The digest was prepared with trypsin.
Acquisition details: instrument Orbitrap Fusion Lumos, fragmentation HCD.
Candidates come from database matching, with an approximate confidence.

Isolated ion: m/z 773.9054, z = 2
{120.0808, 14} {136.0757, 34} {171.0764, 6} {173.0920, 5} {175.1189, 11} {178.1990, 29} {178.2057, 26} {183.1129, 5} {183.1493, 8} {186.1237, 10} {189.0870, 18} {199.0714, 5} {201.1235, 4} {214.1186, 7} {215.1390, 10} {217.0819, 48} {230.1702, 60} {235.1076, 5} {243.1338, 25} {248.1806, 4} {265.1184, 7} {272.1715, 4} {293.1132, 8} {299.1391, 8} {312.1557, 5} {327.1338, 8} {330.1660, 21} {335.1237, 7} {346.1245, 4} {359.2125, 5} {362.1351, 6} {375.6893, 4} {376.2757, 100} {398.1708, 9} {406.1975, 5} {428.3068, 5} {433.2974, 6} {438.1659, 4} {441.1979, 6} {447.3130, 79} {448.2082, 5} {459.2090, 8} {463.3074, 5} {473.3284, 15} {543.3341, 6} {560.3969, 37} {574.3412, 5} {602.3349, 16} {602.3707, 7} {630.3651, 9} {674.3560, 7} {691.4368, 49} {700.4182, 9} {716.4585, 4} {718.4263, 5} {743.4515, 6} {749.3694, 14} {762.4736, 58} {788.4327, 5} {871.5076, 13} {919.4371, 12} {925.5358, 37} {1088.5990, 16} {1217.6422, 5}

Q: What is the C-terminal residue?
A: K = lysine.

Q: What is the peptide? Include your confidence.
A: SEIEYYAMLAK[+229.1629] [firm]

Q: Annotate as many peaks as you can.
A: y1 376.28 | y2 447.31 | cleaved tag 230.17 | y5 762.47 | y4 691.44 | b2 217.08 | y3 560.40 | y6 925.54 | Y immonium 136.08 | internal EI 243.13 | b3 330.17 | a2 189.09 | y7 1088.60 | internal EI-CO 215.14 | internal YYA 398.17 | b4 459.21 | internal YY-CO 299.14 | internal YY 327.13 | internal EY 293.11 | internal EY-CO 265.12 | b4-H2O 441.20 | b3-H2O 312.16 | internal YA 235.11 | b2-H2O 199.07 | y8 1217.64 | internal IEY 406.20

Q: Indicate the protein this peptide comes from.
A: Large ribosomal subunit protein eL30 (Rpl30, P62889), residues 58 to 68.

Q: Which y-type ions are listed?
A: y1, y2, y3, y4, y5, y6, y7 and y8.

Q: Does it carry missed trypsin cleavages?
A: There are none.

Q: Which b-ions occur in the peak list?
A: b2, b3 and b4.